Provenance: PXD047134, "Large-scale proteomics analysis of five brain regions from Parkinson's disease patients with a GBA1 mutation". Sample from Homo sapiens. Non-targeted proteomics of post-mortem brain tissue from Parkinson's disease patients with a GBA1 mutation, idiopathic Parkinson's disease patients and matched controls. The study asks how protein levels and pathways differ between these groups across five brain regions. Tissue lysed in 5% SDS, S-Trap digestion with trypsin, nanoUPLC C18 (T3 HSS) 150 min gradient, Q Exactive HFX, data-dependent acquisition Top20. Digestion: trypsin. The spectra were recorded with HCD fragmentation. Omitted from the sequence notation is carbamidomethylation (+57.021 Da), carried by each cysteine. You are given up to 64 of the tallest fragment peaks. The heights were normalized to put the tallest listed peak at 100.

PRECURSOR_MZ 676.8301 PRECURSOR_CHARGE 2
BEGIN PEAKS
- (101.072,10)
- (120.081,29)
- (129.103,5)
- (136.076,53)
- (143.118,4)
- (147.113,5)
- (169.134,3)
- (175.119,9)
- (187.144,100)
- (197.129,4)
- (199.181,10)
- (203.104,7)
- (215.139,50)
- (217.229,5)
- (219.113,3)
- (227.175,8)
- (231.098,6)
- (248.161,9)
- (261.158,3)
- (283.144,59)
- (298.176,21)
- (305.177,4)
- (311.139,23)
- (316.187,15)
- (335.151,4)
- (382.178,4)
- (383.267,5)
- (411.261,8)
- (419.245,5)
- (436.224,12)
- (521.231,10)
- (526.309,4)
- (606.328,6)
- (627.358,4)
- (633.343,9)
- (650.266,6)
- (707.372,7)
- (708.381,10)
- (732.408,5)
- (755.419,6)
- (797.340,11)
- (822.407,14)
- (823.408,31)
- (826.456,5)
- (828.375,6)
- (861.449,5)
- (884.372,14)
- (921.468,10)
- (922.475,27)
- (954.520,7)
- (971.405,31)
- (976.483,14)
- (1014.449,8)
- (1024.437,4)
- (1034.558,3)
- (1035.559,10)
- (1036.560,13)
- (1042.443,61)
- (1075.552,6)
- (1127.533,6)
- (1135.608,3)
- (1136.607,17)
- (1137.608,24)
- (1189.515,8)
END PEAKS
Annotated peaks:
y1 +K	147.113
y3 +GG	261.158
y8	823.408
b2 +TE	231.098
y1-H2O	129.103
y10-NH3	976.483
b12-NH3	1189.515
a2	203.104
imm. F	120.081
Peptide: TEEGLGFNIMGGK
Certainty: good, 90%
Modified residues: none; Molecular formula: C58H93N15O20S; Theoretical neutral mass: 1351.6442 Da; Mass error: +1.1 ppm; Matched intensity: 12%; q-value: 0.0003; Observed mass: 1351.646 Da
Looks chimeric with: TLTIVDTGIGMTK, charge 2, m/z 675.37; its peaks: b2 215.139, y2 248.161, b3 316.187, y4 436.224, y6 606.328, y7 707.372, y8 822.407, y9 921.468, y10 1034.558, y11 1135.608